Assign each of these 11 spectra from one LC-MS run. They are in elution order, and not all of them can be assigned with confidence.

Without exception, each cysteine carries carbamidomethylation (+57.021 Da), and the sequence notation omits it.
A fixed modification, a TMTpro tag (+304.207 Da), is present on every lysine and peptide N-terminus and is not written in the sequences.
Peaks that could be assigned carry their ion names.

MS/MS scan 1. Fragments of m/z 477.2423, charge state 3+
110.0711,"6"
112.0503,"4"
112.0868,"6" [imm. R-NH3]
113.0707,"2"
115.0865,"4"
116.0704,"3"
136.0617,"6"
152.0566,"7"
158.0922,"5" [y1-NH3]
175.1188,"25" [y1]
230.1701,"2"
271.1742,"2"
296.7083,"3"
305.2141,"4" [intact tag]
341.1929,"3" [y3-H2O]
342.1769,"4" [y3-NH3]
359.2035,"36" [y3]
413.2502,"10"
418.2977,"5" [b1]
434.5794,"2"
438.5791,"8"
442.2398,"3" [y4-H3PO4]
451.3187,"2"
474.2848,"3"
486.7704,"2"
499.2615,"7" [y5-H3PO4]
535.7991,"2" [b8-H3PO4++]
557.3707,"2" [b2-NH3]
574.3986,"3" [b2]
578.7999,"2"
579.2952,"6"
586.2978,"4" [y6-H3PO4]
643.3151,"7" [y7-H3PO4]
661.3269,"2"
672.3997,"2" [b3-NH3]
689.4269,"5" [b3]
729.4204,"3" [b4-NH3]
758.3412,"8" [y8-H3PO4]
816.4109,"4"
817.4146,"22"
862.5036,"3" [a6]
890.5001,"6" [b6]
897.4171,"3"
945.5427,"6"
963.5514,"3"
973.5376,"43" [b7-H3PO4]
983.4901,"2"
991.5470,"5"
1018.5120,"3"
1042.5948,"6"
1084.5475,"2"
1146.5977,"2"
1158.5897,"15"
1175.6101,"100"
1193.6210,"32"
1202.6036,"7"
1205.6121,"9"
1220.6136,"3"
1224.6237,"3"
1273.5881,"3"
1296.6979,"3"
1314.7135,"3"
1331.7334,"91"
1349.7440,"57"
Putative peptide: LRDGSGT[+79.9663]PSR (high)

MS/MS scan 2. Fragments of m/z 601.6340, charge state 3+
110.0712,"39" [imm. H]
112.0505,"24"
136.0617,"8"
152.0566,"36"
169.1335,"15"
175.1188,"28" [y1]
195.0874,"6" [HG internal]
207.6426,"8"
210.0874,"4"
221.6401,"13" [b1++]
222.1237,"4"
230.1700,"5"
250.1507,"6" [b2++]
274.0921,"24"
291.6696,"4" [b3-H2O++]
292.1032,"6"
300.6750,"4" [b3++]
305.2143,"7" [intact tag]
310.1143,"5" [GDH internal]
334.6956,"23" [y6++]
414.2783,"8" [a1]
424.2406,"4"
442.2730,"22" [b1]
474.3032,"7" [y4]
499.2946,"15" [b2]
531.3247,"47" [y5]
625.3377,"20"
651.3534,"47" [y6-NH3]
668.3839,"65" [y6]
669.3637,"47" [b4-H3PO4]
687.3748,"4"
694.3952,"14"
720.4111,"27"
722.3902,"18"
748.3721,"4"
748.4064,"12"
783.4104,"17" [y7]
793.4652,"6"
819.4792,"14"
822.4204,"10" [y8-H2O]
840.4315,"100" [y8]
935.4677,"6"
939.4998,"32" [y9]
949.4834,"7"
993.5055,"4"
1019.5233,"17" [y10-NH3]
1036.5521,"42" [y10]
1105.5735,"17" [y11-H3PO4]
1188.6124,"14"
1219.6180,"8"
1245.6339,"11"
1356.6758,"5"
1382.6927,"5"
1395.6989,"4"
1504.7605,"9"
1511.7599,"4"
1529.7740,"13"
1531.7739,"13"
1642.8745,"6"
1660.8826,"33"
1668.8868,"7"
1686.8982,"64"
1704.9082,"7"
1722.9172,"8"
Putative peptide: HGTS[+79.9663]PVGDHGSLVR (high)

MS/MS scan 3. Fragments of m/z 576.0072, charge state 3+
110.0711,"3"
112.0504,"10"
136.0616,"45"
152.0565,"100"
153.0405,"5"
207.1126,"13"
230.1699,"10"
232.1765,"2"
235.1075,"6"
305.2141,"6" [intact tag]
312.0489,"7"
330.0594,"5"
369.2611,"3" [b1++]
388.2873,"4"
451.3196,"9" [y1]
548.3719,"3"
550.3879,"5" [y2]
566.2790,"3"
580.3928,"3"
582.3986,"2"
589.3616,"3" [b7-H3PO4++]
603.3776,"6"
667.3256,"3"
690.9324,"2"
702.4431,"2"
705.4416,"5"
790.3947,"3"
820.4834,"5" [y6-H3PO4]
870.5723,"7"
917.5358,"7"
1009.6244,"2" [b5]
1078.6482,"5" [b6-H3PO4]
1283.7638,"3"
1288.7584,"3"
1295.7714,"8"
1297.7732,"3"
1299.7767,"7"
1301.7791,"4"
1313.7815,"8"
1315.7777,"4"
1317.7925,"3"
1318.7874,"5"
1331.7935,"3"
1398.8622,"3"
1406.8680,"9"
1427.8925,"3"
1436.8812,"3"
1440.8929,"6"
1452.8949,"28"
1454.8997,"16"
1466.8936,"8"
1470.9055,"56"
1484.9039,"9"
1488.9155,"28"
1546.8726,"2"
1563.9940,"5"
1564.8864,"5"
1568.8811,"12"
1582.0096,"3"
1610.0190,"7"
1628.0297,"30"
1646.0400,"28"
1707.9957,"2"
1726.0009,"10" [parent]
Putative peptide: KAGGSS[+79.9663]VK (medium) or KAGGS[+79.9663]SVK (very low)
The doubt is over which residue is modified.

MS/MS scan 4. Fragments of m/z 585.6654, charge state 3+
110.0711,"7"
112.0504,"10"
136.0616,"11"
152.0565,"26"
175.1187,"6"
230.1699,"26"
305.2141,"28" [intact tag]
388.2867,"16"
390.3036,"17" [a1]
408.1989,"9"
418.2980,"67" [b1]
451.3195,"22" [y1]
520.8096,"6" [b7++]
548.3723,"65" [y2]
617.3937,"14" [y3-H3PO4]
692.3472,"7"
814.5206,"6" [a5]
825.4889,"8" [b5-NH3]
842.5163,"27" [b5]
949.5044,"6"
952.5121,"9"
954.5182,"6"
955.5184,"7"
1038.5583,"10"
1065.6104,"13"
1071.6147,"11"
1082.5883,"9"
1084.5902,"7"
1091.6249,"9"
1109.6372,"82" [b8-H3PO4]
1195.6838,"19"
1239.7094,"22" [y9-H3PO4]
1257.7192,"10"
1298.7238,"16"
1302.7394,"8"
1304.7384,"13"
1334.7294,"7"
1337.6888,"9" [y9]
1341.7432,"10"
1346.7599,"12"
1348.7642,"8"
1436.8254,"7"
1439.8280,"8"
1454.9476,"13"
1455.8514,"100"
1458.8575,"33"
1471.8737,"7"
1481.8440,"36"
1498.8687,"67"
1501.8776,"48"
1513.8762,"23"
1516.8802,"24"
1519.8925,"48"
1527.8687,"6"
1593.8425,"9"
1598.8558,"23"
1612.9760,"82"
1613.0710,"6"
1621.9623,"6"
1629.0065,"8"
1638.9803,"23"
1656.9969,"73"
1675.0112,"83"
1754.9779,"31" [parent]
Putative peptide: LPGNRPTS[+79.9663]PK (high)

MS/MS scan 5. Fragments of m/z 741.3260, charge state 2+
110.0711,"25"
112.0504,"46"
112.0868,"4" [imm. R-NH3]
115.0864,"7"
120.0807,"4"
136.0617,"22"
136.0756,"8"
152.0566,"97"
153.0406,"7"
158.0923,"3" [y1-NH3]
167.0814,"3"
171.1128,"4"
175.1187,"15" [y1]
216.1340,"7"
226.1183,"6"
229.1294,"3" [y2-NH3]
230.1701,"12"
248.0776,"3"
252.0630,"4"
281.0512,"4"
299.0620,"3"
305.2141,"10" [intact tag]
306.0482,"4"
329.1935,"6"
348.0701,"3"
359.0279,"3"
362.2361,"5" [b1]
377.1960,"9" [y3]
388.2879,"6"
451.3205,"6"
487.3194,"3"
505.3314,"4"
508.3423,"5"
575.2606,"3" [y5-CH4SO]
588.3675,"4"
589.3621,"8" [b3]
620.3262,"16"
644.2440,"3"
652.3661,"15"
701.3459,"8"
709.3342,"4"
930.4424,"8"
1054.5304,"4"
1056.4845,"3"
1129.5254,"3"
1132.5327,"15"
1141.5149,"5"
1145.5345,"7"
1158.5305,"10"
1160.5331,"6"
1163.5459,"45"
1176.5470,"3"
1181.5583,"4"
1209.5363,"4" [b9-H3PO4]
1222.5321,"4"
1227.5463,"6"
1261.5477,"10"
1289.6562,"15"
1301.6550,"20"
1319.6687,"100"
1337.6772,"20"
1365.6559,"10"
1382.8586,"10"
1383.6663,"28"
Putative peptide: GLNS[+79.9663]SM[+15.9949]DMAR (low) or GLNSS[+79.9663]M[+15.9949]DMAR (very low)
The doubt is over which residue is modified.

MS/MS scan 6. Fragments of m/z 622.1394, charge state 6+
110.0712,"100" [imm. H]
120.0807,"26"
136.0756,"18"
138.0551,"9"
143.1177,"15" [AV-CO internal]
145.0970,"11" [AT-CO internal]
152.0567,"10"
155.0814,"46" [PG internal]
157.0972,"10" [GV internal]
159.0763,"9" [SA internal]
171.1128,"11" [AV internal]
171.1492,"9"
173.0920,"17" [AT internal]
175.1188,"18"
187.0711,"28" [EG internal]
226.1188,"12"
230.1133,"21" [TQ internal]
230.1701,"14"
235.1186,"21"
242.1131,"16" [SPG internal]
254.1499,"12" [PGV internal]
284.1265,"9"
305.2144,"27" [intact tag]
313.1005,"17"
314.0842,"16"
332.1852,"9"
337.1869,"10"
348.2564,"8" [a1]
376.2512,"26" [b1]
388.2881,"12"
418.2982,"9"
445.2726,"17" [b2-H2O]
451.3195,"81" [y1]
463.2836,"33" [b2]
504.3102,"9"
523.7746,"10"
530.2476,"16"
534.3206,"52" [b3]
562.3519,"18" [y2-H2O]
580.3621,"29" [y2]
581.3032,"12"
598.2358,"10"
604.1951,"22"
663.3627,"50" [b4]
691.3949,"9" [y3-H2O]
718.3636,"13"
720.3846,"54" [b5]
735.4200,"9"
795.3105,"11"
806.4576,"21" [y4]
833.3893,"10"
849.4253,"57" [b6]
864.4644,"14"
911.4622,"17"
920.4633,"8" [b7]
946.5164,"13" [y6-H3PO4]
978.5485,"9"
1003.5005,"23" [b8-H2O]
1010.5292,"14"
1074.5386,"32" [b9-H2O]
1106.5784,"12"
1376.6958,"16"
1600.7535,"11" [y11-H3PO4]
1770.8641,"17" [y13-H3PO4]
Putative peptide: ASAEGEATAVVSPGVTQAVVEEHCAS[+79.9663]PEEK (fairly high)

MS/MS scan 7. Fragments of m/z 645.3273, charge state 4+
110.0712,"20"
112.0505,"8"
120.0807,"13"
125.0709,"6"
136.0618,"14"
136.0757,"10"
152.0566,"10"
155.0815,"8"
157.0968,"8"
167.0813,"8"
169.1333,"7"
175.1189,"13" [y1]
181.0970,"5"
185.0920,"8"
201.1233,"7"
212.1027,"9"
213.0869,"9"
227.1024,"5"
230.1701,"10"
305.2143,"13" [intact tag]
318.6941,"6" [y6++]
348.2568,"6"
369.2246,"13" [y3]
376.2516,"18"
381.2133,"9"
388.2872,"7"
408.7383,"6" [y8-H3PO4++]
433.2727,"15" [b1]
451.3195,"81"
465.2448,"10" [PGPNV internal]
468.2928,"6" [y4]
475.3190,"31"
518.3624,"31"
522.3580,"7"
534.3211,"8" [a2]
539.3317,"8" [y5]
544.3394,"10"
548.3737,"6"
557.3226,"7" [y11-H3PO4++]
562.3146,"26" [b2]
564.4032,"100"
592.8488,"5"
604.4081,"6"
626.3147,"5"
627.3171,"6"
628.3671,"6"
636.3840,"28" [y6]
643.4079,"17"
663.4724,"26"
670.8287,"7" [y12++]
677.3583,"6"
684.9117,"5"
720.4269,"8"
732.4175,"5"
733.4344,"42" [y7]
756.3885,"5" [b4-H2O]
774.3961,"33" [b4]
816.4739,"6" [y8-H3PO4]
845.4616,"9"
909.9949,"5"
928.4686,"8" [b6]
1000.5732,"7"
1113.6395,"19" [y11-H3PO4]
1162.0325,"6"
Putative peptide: QEPDPGPNVEPSIT[+79.9663]PPAVPPR (fairly high)

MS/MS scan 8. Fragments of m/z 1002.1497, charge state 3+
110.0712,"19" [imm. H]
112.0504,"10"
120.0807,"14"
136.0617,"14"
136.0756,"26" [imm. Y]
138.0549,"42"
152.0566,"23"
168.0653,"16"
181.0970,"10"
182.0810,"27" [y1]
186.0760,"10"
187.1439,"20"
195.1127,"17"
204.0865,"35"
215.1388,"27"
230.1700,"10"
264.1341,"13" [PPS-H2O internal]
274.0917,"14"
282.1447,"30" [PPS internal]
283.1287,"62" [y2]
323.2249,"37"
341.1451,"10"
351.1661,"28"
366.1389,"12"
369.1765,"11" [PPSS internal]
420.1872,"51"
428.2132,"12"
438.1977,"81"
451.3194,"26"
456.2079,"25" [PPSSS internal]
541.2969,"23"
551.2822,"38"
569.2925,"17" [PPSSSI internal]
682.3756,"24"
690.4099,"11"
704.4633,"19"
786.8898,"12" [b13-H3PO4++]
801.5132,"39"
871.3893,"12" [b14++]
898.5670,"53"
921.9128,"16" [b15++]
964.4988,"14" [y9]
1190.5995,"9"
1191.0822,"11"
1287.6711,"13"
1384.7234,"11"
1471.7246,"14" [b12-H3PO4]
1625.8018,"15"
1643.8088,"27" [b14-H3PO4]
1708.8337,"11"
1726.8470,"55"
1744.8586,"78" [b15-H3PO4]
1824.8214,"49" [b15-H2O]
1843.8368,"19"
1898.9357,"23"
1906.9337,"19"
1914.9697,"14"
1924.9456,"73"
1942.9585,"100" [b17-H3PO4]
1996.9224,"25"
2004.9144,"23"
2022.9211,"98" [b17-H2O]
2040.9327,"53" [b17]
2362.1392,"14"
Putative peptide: SNS[+79.9663]SGNLHMSGLTATPTPPSSSIITY (very low) or SNSS[+79.9663]GNLHMSGLTATPTPPSSSIITY (very low) or SNSSGNLHMS[+79.9663]GLTATPTPPSSSIITY (very low) or S[+79.9663]NSSGNLHMSGLTATPTPPSSSIITY (very low)
The doubt is over which residue is modified.

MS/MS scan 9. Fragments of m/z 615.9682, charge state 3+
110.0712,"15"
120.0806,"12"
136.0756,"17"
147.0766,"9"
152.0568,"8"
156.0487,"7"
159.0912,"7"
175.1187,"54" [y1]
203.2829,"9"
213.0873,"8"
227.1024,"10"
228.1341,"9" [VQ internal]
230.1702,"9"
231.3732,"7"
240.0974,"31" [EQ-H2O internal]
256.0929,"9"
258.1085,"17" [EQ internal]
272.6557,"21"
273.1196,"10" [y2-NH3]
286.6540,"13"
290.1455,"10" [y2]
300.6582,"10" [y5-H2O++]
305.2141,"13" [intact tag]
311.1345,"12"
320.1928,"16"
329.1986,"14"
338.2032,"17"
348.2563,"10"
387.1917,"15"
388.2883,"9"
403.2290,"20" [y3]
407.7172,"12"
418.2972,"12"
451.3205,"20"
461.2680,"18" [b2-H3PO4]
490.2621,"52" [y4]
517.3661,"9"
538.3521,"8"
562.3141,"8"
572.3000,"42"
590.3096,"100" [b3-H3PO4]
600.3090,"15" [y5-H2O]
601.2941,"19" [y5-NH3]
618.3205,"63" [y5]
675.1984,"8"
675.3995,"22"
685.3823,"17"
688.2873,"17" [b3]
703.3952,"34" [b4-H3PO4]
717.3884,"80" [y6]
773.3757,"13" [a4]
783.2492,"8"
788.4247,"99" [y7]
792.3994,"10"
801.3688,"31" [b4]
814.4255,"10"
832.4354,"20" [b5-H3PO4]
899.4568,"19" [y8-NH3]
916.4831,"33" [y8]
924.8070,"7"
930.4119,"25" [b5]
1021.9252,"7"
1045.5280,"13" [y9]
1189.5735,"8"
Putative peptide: SS[+79.9663]EIEQAVQSLDR (medium) or S[+79.9663]SEIEQAVQSLDR (very low)
The doubt is over which residue is modified.

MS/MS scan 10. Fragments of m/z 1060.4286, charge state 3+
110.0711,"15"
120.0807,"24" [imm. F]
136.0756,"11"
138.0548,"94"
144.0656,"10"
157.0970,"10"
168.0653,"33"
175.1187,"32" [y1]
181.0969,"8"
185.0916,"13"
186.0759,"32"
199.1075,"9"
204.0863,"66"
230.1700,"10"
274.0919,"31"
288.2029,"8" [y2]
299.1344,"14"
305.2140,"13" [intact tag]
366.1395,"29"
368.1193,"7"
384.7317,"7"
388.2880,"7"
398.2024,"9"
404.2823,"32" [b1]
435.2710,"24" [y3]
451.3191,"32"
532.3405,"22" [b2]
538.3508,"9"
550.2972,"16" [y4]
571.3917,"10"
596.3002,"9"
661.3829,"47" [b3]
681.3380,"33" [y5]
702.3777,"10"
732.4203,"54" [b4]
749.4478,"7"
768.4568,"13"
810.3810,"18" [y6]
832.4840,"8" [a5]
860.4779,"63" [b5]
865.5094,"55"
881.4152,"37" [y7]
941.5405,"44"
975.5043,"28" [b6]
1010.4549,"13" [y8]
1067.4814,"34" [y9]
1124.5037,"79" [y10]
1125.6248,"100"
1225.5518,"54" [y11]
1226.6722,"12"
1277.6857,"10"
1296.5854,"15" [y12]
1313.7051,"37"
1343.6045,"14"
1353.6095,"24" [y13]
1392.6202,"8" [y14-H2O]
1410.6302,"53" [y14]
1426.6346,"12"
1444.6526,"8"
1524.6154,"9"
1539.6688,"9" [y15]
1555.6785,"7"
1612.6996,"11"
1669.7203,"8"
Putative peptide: VQEAQDS[+79.9663]DS[+79.9663]DTEGGATGGEAEMDFLR (medium) or VQEAQDS[+79.9663]DSDT[+79.9663]EGGATGGEAEMDFLR (very low) or VQEAQDSDS[+79.9663]DT[+79.9663]EGGATGGEAEMDFLR (very low)
The doubt is over which residue is modified.

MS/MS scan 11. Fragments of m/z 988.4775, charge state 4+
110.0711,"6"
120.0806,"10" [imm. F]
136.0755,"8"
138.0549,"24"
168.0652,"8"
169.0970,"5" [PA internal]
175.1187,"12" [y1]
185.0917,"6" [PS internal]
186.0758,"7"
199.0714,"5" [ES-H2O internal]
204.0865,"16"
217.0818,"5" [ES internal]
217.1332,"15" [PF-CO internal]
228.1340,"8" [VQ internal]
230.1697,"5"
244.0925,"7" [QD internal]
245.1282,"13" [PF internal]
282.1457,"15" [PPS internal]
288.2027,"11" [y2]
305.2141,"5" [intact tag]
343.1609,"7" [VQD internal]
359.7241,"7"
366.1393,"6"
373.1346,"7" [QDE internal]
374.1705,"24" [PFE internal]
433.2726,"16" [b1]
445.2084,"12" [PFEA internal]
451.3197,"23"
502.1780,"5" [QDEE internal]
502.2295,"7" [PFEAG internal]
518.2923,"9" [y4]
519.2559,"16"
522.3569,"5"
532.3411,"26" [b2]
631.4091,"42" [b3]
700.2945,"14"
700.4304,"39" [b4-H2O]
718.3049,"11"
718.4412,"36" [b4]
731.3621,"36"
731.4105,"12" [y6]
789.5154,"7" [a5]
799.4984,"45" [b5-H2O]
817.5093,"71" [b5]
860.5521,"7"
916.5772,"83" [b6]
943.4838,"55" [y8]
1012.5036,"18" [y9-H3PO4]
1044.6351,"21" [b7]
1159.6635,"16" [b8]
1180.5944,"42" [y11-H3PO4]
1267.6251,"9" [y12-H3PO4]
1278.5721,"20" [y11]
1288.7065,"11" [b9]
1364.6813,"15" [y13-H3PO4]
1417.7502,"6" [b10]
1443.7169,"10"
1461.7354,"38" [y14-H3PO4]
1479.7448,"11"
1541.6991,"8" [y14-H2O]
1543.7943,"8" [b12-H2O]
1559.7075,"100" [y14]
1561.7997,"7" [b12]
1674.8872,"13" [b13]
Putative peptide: QVVSVVQDEESGLPFEAGSEPPSPAS[+79.9663]PDNVTELR (high)

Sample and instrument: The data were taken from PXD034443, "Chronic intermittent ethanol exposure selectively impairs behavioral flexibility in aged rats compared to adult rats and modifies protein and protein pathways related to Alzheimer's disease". Taxonomy: Rattus norvegicus. The digesting enzyme was trypsin. Measurements were performed with Q Exactive HF as the instrument.